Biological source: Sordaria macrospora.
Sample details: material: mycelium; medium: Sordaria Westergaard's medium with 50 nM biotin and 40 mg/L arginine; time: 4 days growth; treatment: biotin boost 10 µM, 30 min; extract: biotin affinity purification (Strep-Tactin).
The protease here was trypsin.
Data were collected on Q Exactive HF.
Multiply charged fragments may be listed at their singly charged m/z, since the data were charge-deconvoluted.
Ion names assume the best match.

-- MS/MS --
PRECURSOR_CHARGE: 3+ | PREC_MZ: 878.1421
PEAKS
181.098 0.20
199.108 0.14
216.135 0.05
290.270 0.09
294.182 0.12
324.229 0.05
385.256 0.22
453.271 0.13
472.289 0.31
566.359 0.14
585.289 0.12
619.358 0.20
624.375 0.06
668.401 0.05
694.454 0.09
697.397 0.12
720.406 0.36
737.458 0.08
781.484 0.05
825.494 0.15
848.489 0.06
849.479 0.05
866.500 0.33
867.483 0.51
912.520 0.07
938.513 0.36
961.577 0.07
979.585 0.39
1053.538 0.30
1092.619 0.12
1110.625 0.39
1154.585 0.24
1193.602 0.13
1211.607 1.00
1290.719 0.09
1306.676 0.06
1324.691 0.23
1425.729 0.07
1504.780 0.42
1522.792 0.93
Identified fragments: 385.256 y3 +PIR, 472.289 y4 +S, 619.358 y5 +F, 720.406 y6 +T, 867.483 y7 +F, 938.513 y8 +A, 1053.538 y9 +D, 1154.585 y10 +T, 1211.607 y11 +G, 1324.691 y12 +L, 1425.729 y13 +T, 1522.792 y14 +P, 199.108 b2 +(fo)-GL, 624.375 b6, 737.458 b7 +L, 866.500 b8 +E, 979.585 b9 +L, 1110.625 b10 +M, 1193.602 y11-H2O, 1306.676 y12-H2O, 1504.780 y14-H2O, 181.098 b2-H2O, 848.489 b8-H2O, 849.479 b8-NH3, 961.577 b9-H2O, 1092.619 b10-H2O, 1290.719 b12-H2O, 216.135 internal SK, 324.229 internal PLL, 453.271 internal PLLE, 566.359 internal PLLEL, 585.289 internal PTLGTD, 697.397 internal PLLELM
Rank 1: (fo)-GLSKPLLELMPTLGTDAFTFSPIR
Match confidence: medium, 80%